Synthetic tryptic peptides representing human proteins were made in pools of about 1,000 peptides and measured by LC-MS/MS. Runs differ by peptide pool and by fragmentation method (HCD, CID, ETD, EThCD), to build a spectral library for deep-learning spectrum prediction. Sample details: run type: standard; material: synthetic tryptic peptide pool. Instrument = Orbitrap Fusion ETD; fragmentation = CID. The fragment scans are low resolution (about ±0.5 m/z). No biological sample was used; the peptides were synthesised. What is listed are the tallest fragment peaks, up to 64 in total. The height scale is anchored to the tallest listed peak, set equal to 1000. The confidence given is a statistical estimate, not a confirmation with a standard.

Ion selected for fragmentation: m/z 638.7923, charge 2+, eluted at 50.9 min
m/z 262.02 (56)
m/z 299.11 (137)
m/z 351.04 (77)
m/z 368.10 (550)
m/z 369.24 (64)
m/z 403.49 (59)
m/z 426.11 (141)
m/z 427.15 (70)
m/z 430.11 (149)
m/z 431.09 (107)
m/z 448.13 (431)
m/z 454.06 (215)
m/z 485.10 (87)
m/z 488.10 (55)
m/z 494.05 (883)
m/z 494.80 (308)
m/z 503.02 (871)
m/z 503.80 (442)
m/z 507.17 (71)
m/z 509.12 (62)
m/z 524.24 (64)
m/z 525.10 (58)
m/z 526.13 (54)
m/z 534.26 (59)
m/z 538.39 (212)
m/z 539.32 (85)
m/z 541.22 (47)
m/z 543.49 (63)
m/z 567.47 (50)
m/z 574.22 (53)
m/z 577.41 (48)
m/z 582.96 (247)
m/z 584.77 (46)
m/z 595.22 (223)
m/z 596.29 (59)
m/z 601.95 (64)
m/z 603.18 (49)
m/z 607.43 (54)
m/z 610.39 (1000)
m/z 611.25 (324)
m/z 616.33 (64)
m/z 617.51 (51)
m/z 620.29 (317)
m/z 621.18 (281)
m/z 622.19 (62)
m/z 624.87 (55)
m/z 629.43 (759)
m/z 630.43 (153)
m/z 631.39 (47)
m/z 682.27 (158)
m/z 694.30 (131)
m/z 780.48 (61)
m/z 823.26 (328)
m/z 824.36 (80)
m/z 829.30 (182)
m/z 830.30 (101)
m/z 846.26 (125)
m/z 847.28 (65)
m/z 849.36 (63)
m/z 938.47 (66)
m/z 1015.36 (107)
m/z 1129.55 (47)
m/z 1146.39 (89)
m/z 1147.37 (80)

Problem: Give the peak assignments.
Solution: parent-H2O²⁺ (629.43), y3 (448.13), y6 (823.26), y4 (595.22), b5 (454.06), b8 (829.30), b7 (682.27), y3-H2O (430.11), a5 (426.11), y5 (694.30), b9 (1015.36), b8 M+1 (830.30), y6 M+1 (824.36), y4 M+1 (596.29), y2 (262.02)

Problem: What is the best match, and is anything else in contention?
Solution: C(+39.99)GPGVEVFWSR
How sure: good, 90%
Alternative assignments: none

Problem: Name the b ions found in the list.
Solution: b5, b7, b8 and b9.